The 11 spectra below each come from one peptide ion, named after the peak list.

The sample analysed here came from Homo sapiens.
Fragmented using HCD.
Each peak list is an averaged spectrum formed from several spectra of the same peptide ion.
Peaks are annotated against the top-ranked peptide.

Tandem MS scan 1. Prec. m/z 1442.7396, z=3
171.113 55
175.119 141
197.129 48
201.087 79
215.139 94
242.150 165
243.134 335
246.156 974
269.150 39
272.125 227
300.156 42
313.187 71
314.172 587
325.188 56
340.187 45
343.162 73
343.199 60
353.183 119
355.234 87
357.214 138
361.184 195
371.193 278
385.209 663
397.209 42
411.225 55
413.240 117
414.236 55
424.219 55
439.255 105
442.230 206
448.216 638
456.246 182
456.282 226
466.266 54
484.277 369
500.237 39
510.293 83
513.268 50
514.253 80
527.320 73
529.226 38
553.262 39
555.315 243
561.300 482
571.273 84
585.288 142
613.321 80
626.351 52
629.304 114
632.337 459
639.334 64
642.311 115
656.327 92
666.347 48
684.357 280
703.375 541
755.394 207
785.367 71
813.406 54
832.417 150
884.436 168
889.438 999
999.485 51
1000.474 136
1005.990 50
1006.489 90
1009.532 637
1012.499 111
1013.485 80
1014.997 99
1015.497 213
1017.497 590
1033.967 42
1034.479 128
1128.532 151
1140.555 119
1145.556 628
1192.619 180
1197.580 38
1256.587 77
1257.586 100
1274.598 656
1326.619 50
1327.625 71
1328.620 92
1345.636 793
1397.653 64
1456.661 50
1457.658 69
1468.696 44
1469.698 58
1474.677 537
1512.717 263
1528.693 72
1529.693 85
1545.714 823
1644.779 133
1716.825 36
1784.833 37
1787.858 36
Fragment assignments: 171.113 (internal-AV), 175.119 (y1+), 197.129 (internal-LT-H2O), 201.087 (internal-AE), 215.139 (internal-LT), 242.150 (internal-IQ), 243.134 (internal-EI), 246.156 (y2+), 272.125 (internal-EAA), 300.156 (internal-VAE), 313.187 (internal-AAVA), 314.172 (internal-AEI), 343.199 (b5++), 361.184 (y3+), 371.193 (internal-EAAV), 385.209 (internal-LEAA), 448.216 (y4+), 561.300 (y5+), 632.337 (y6+), 703.375 (y7+), 755.394 (b13-NH3++), 832.417 (y8+), 889.438 (y9+), 999.485 (y10-H2O+), 1000.474 (y10-NH3+), 1005.990 (y20-H2O++), 1006.489 (y20-NH3++), 1014.997 (y20++), 1015.497 (y20++ isotope), 1017.497 (y10+), 1128.532 (y11-NH3+), 1145.556 (y11+), 1192.619 (y23++), 1256.587 (y12-H2O+), 1257.586 (y12-H2O+ isotope), 1274.598 (y12+), 1327.625 (y13-H2O+), 1328.620 (y13-NH3+), 1345.636 (y13+), 1456.661 (y14-H2O+), 1457.658 (y14-NH3+), 1474.677 (y14+), 1528.693 (y15-NH3+), 1529.693 (y15-NH3+ isotope), 1545.714 (y15+), 1644.779 (y16+)
Suggested sequence: RMIQRLTAEIENAKC[+57.0215]QRAKLEAAVAEAEQQGEAALSDAR
Estimated confidence: firm
Modified residues: carbamidomethylation on C15; Intensity explained: 70%; Protein: Keratin, type II cuticular Hb5 (KRT85, P78386); Protein positions: 344-382; Protein's organism: Homo sapiens; Order not fixed by the main ion series: R1-R5, L6-Q16, R17-K19, L20-A23

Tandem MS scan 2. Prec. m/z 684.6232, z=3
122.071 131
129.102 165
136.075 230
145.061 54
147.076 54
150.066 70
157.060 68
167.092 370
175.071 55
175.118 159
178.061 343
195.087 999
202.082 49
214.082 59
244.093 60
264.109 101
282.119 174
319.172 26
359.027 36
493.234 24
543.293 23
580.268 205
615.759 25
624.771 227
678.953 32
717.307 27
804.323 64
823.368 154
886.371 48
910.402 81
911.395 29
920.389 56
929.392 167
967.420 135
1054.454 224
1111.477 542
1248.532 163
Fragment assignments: 136.075 (Imm-Y), 145.061 (internal-GS), 147.076 (internal-SS-CO), 157.060 (internal-SS-H2O), 167.092 (a2+), 175.071 (internal-SS), 175.118 (y1+), 195.087 (b2+), 202.082 (internal-GSG), 264.109 (b3-H2O+), 282.119 (b3+), 319.172 (y3+), 493.234 (y5+), 580.268 (y6+), 615.759 (y13-H2O++), 624.771 (y13++), 678.953 (precursor-NH3+++), 717.307 (y15++), 804.323 (b8+), 823.368 (y8+), 910.402 (y9+), 911.395 (y9+ isotope), 920.389 (y19-H2O++), 929.392 (y19++), 967.420 (y10+), 1054.454 (y11+), 1111.477 (y12+), 1248.532 (y13+)
Suggested sequence: GHSSSYGQHGSGSGWSSSSGR
Estimated confidence: firm
Modified residues: none; Intensity explained: 83%; Protein: Hornerin (HRNR, Q86YZ3); Protein's organism: Homo sapiens; Order not fixed by the main ion series: G1-H2, S4-Y6, G7-Q8, G14-W15, S19-G20

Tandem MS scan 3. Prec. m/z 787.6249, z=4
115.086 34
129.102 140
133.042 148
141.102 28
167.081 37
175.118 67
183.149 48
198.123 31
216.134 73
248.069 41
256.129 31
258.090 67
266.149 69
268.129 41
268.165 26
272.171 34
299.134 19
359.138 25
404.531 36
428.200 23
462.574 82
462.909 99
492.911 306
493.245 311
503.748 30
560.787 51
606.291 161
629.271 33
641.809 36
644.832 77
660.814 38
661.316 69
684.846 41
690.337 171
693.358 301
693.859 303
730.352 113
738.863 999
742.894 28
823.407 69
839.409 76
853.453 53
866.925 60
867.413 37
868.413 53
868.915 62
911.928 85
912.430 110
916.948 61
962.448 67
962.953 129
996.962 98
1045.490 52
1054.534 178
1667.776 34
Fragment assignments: 133.042 (Imm-C(cam)), 175.118 (y1+), 248.069 (internal-SC[+57.0215]), 258.090 (internal-PC[+57.0215]), 266.149 (internal-PPA), 268.165 (internal-PIG), 272.171 (y2+), 299.134 (internal-SNP), 359.138 (internal-PC[+57.0215]T), 404.531 (y10+++), 428.200 (internal-IGPC[+57.0215]), 492.911 (y13+++), 493.245 (y13+++ isotope), 606.291 (y10++), 641.809 (y11++), 690.337 (y12++), 730.352 (y13-NH3++), 738.863 (y13++), 853.453 (b8+), 868.413 (y15++), 868.915 (y15++ isotope), 911.928 (y16++), 912.430 (y16++ isotope), 962.448 (y17++), 962.953 (y17++ isotope)
Suggested sequence: KPIGPC[+57.0215]LSNPC[+57.0215]TSC[+57.0215]VPPAPC[+57.0215]TPC[+57.0215]APRPR
Estimated confidence: good
Modified residues: carbamidomethylation on C6, carbamidomethylation on C11, carbamidomethylation on C14, carbamidomethylation on C20 and carbamidomethylation on C23; Intensity explained: 59%; Protein: Keratin, type I cuticular Ha1 (KRT31, Q15323); Protein positions: 380-407; Protein's organism: Homo sapiens; Order not fixed by the main ion series: K1-S8, N9-C11, C14-V15, P19-R26

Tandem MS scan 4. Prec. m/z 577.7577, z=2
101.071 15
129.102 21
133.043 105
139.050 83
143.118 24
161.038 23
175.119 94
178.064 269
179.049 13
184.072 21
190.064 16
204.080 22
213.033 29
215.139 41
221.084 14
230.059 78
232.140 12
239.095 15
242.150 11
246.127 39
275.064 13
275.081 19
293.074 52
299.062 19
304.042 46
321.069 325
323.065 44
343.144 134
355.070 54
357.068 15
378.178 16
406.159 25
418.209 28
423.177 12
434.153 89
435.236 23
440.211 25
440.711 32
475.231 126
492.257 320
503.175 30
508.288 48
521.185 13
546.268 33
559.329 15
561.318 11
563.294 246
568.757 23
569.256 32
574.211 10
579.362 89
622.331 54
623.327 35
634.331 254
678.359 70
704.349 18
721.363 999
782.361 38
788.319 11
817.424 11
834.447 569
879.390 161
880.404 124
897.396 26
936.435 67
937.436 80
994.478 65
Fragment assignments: 133.043 (a1+), 232.140 (y2+), 293.074 (a2+), 321.069 (b2+), 378.178 (y3-NH3+), 406.159 (a3+), 434.153 (b3+), 475.231 (y4-NH3+), 492.257 (y4+), 503.175 (b4-H2O+), 521.185 (b4+), 546.268 (y5-NH3+), 563.294 (y5+), 568.757 (precursor-H2O++), 569.256 (precursor-H2O++ isotope), 574.211 (b5-H2O+), 634.331 (y6+), 721.363 (y7+), 817.424 (y8-NH3+), 834.447 (y8+), 994.478 (y9+)
Suggested sequence: C[+57.0215]C[+57.0215]ISAAPYRG
Estimated confidence: firm
Modified residues: carbamidomethylation on C1 and carbamidomethylation on C2; Intensity explained: 61%; Protein: Keratin, type II cuticular Hb5 (KRT85, P78386); Protein positions: 32-41; Protein's organism: Homo sapiens; Order not fixed by the main ion series: P7-Y8, R9-G10

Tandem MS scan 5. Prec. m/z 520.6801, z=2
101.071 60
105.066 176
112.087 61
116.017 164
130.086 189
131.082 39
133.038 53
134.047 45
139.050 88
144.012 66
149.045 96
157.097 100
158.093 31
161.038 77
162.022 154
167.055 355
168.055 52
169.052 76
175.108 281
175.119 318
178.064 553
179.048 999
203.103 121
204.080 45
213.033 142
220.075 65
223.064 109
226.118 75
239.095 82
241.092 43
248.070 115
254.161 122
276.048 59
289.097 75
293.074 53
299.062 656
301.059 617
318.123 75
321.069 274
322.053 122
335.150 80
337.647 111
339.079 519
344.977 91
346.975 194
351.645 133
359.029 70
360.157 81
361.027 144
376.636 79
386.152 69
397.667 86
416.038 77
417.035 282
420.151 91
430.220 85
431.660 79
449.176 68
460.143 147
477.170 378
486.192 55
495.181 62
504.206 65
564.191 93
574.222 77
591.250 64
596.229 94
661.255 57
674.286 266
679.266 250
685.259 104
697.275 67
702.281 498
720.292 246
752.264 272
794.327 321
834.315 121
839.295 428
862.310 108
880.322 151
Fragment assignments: 101.071 (Imm-Q), 112.087 (Imm-R-NH3), 161.038 (y1-H2O+), 179.048 (y1+), 293.074 (a2+), 321.069 (b2+), 339.079 (y2+), 351.645 (b5++), 386.152 (internal-PQC[+57.0215]), 431.660 (b6++), 449.176 (a3+), 460.143 (b3-NH3+), 477.170 (b3+), 564.191 (y4+), 574.222 (b4+), 674.286 (a5+), 685.259 (b5-NH3+), 702.281 (b5+), 720.292 (y5+), 834.315 (a6+), 862.310 (b6+), 880.322 (y6+)
Suggested sequence: C[+57.0215]C[+57.0215]RPQC[+57.0215]C[+57.0215]
Estimated confidence: firm
Modified residues: carbamidomethylation on C1, carbamidomethylation on C2, carbamidomethylation on C6 and carbamidomethylation on C7; Intensity explained: 35%; Order not fixed by the main ion series: none

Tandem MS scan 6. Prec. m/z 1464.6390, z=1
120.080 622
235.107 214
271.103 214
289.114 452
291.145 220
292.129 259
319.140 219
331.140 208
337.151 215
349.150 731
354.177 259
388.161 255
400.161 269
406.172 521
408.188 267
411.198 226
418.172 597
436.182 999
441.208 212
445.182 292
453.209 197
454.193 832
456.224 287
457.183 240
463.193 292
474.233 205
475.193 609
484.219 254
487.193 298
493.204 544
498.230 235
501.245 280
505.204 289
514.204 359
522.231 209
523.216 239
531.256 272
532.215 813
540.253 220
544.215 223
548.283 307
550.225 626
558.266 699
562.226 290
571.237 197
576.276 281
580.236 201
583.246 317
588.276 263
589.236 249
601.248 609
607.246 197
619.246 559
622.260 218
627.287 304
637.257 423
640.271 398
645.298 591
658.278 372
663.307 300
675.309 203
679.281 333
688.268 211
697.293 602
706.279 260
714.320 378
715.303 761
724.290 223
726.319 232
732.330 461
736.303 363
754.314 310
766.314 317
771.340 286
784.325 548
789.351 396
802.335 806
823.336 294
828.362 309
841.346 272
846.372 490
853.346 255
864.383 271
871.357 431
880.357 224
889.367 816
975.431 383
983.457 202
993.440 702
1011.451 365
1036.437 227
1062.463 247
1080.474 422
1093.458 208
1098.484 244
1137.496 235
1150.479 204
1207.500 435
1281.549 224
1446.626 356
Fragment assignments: 120.080 (Imm-F), 235.107 (y2-H2O+), 289.114 (internal-SSGG), 292.129 (y3-H2O+), 319.140 (internal-GGGF), 349.150 (y4-H2O+), 454.193 (y5+), 548.283 (a7+), 576.276 (b7+), 645.298 (b8-H2O+), 658.278 (y7+), 663.307 (b8+), 697.293 (y8-H2O+), 715.303 (y8+), 732.330 (b9-H2O+), 784.325 (y9-H2O+), 789.351 (b10-H2O+), 802.335 (y9+), 846.372 (b11-H2O+), 864.383 (b11+), 871.357 (y10-H2O+), 889.367 (y10+), 983.457 (a12+), 993.440 (b12-H2O+), 1011.451 (b12+), 1036.437 (y11+), 1080.474 (b13-H2O+), 1093.458 (y12+), 1098.484 (b13+), 1137.496 (b14-H2O+), 1150.479 (y13+), 1207.500 (y14+), 1281.549 (b16-H2O+), 1446.626 (precursor-H2O+)
Suggested sequence: GSLGGGFSSGGFSGGSF
Estimated confidence: firm
Modified residues: none; Intensity explained: 40%; Protein: Keratin, type I cytoskeletal 10 (KRT10, P13645); Protein positions: 41-57; Protein's organism: Homo sapiens; Order not fixed by the main ion series: G1-L3, G14-F17

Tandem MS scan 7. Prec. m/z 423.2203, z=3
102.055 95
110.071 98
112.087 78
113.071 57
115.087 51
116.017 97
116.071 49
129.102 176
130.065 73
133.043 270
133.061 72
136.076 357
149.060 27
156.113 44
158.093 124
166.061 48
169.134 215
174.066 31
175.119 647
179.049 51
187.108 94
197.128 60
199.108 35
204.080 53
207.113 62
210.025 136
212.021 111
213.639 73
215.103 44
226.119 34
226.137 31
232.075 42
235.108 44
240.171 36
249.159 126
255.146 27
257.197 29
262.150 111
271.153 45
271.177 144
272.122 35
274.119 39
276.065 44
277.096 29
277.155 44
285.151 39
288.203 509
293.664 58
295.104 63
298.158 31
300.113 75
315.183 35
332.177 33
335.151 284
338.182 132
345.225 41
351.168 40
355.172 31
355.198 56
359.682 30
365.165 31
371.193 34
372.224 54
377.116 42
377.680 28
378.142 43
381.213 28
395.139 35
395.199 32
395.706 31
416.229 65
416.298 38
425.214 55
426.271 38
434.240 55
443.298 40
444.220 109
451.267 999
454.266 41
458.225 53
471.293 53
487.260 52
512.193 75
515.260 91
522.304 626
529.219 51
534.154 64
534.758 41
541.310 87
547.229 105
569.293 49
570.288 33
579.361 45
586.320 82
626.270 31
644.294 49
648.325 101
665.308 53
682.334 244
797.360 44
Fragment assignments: 112.087 (Imm-R-NH3), 129.102 (b2++), 133.043 (Imm-C(cam)), 136.076 (Imm-Y), 158.093 (y1-NH3+), 175.119 (y1+), 187.108 (internal-DV-CO), 204.080 (internal-C[+57.0215]A-CO), 207.113 (internal-AY-CO), 215.103 (internal-DV), 226.137 (y3++), 232.075 (internal-C[+57.0215]A), 235.108 (internal-AY), 240.171 (b2-NH3+), 249.159 (internal-YL-CO), 257.197 (b2+), 271.177 (y2-NH3+), 276.065 (internal-DC[+57.0215]), 277.155 (internal-YL), 285.151 (b5-NH3++), 288.203 (y2+), 293.664 (b5++), 355.198 (b3-NH3+), 365.165 (b6-NH3++), 372.224 (b3+), 395.139 (internal-C[+57.0215]AY), 434.240 (y3-NH3+), 443.298 (a4+), 451.267 (y3+), 454.266 (b4-NH3+), 458.225 (internal-KDVD), 471.293 (b4+), 522.304 (y4+), 569.293 (b5-NH3+), 570.288 (b5-NH3+ isotope), 586.320 (b5+), 665.308 (y5-NH3+), 682.334 (y5+), 797.360 (y6+)
Suggested sequence: KKDVDC[+57.0215]AYLR
Estimated confidence: firm
Modified residues: carbamidomethylation on C6; Intensity explained: 59%; Order not fixed by the main ion series: none

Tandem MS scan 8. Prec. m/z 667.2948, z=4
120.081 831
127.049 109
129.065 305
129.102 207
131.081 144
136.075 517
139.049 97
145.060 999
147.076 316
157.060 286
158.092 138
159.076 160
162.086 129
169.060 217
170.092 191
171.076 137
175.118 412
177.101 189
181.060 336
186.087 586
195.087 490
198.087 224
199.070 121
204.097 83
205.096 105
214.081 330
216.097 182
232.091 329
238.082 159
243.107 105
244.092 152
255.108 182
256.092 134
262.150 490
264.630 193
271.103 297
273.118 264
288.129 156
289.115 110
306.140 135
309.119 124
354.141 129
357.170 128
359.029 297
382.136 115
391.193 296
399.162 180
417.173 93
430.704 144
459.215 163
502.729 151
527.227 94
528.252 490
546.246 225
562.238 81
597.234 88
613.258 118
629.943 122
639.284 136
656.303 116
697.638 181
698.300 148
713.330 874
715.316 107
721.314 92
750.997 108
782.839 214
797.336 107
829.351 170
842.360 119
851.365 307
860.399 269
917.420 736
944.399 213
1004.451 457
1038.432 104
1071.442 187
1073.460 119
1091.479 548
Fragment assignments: 120.081 (Imm-F), 127.049 (b2-H2O+), 145.060 (b2+), 158.092 (y1-NH3+), 175.118 (y1+), 177.101 (internal-GF-CO), 186.087 (internal-GQ), 198.087 (internal-QS-H2O), 205.096 (internal-GF), 214.081 (internal-SSG-H2O), 216.097 (internal-QS), 232.091 (internal-SSG), 255.108 (internal-SGQ-H2O), 262.150 (y2+), 264.630 (y4++), 273.118 (internal-SGQ), 289.115 (internal-SGSG), 354.141 (internal-HES), 357.170 (y6++), 391.193 (y3+), 399.162 (b5-H2O+), 417.173 (b5+), 430.704 (y7++), 459.215 (y8++), 502.729 (y9++), 528.252 (y4+), 546.246 (y10++), 639.284 (y5-NH3+), 656.303 (y5+), 713.330 (y6+), 860.399 (y7+), 917.420 (y8+), 1004.451 (y9+), 1091.479 (y10+)
Suggested sequence: GSGQSSGFGQHESGSGKSSGFGQHESR
Estimated confidence: good
Modified residues: none; Intensity explained: 57%; Protein: Filaggrin-2 (FLG2, Q5D862); Protein positions: 967-993; Protein's organism: Homo sapiens; Order not fixed by the main ion series: G1-S2, G3-S5, S6-K17

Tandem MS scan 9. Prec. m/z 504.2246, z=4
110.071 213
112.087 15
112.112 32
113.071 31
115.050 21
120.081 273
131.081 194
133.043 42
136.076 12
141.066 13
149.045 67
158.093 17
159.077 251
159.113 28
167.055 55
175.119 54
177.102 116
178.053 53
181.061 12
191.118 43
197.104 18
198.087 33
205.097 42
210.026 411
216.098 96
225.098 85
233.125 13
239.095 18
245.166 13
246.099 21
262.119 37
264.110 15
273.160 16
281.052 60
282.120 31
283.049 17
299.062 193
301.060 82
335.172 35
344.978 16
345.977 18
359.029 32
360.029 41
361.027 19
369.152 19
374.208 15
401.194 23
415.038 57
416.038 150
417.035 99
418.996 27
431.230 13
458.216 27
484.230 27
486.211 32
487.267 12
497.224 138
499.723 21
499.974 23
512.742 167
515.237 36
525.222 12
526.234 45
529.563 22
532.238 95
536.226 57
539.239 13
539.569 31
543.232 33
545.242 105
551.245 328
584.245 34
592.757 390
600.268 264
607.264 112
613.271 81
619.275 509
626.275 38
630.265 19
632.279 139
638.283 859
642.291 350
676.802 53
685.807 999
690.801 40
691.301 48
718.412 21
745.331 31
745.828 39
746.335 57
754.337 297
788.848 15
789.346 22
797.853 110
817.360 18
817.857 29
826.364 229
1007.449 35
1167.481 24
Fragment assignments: 110.071 (Imm-H), 112.087 (Imm-R-NH3), 115.050 (internal-GG), 120.081 (Imm-F), 131.081 (a2+), 133.043 (Imm-C(cam)), 141.066 (b2-H2O+), 158.093 (y1-NH3+), 159.077 (b2+), 175.119 (y1+), 177.102 (internal-GF-CO), 197.104 (internal-SH-CO), 198.087 (b3-H2O+), 205.097 (internal-GF), 216.098 (b3+), 225.098 (internal-SH), 262.119 (internal-GGF), 264.110 (internal-GSH-H2O), 282.120 (internal-GSH), 369.152 (internal-GSHS), 484.230 (y9++), 499.723 (precursor-H2O++++), 499.974 (precursor-NH3++++), 512.742 (y10++), 532.238 (y15+++), 536.226 (y5+), 551.245 (y16+++), 584.245 (y11-NH3++), 592.757 (y11++), 600.268 (y17+++), 607.264 (y6+), 619.275 (y18+++), 638.283 (y19+++), 642.291 (y12++), 676.802 (y13-H2O++), 685.807 (y13++), 745.828 (y14-NH3++), 746.335 (y7-NH3+), 754.337 (y14++), 788.848 (y15-H2O++), 789.346 (y15-NH3++), 797.853 (y15++), 817.360 (y16-H2O++), 817.857 (y16-NH3++), 826.364 (y16++), 1007.449 (y10-NH3+), 1167.481 (y11-NH3+)
Suggested sequence: TGGFGSHSVC[+57.0215]GGFRAGSC[+57.0215]GR
Estimated confidence: firm
Modified residues: carbamidomethylation on C10 and carbamidomethylation on C18; Intensity explained: 72%; Order not fixed by the main ion series: G12-R14, G16-G19

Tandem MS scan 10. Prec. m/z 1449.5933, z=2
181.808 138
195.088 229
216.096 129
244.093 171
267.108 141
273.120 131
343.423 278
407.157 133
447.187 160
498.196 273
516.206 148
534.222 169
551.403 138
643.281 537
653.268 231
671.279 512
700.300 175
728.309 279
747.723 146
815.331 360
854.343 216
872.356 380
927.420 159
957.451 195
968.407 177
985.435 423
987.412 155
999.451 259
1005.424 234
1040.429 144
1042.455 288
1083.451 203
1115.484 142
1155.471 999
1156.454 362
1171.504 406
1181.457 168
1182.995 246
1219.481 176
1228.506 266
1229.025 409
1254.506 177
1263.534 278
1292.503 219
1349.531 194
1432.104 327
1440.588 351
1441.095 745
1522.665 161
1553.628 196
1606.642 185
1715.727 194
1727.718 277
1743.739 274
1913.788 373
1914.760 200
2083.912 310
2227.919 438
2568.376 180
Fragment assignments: 195.088 (internal-HG), 216.096 (internal-QS), 244.093 (b3-H2O+), 267.108 (internal-HE), 273.120 (internal-SGQ), 516.206 (b6-H2O+), 534.222 (b6+), 643.281 (a7+), 653.268 (b7-H2O+), 671.279 (b7+), 700.300 (a8+), 728.309 (b8+), 815.331 (b9+), 854.343 (b10-H2O+), 872.356 (b10+), 957.451 (a11+), 968.407 (b11-NH3+), 985.435 (b11+), 1005.424 (b21++), 1040.429 (b22-NH3++), 1042.455 (b12+), 1083.451 (b23-H2O++), 1155.471 (y11+), 1171.504 (b13+), 1182.995 (y24++), 1219.481 (b26-H2O++), 1228.506 (b26++), 1229.025 (b26++ isotope), 1263.534 (b27-NH3++), 1292.503 (y12+), 1349.531 (y13+), 1440.588 (precursor-H2O++), 1441.095 (precursor-NH3++), 1553.628 (y15+), 1606.642 (b18+), 1715.727 (a19+), 1727.718 (y17+), 1743.739 (b19+), 1913.788 (y19+), 1914.760 (y19+ isotope), 2083.912 (y21+), 2227.919 (y23+)
Suggested sequence: SSSSGQHGSGLGESSGFGHHESSSGQSSSY
Estimated confidence: good
Modified residues: none; Intensity explained: 78%; Protein: Hornerin (HRNR, Q86YZ3); Protein's organism: Homo sapiens; Order not fixed by the main ion series: S1-Q6, G16-F17, H20-E21, S22-Q26, S27-Y30

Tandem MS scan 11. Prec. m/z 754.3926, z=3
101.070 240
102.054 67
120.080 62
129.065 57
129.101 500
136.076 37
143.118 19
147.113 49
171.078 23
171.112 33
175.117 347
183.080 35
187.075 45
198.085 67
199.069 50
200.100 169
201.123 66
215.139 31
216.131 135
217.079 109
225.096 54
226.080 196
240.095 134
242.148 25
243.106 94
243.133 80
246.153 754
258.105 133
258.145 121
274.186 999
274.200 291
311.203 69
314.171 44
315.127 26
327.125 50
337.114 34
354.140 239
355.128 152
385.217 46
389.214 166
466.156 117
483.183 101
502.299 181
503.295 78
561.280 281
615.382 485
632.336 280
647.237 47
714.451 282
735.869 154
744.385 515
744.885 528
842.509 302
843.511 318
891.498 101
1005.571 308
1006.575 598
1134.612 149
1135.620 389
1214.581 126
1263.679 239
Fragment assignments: 101.070 (Imm-Q), 102.054 (Imm-E), 136.076 (Imm-Y), 175.117 (y1+), 274.186 (y2+), 389.214 (y3+), 502.299 (y4+), 503.295 (y8++), 615.382 (y5+), 714.451 (y6+), 842.509 (y7+), 843.511 (y7+ isotope), 1005.571 (y8+), 1134.612 (y9+)
Suggested sequence: RSDLERQNQEYQVLLDVR
Estimated confidence: firm
Modified residues: none; Intensity explained: 35%; Order not fixed by the main ion series: R1-Q9